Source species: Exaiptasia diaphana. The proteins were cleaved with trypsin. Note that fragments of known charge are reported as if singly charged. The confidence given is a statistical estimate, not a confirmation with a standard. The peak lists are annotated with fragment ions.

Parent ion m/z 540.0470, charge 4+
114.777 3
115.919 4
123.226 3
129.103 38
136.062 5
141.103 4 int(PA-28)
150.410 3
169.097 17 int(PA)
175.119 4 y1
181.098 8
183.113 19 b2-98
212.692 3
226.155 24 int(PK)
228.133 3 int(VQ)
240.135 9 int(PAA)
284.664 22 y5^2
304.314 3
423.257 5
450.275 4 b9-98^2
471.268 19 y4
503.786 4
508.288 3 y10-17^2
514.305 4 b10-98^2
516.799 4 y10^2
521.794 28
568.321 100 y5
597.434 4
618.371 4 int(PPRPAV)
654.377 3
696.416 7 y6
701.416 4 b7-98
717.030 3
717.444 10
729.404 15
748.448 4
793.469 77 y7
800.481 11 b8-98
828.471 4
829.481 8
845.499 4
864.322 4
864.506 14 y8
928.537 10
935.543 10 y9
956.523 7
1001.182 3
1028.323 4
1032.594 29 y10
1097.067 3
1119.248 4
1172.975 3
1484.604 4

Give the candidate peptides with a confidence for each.
* VT[Phospho]PPRPAVVQPAAPKPPAQR: 0.99

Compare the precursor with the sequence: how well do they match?
Referenced to the computed m/z of 540.0478, the error is -1.4 ppm.

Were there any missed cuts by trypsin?
Zero missed sites.

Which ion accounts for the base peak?
The ion y5 accounts for m/z 568.321: the last 5 residues (PPAQR), charge 1+.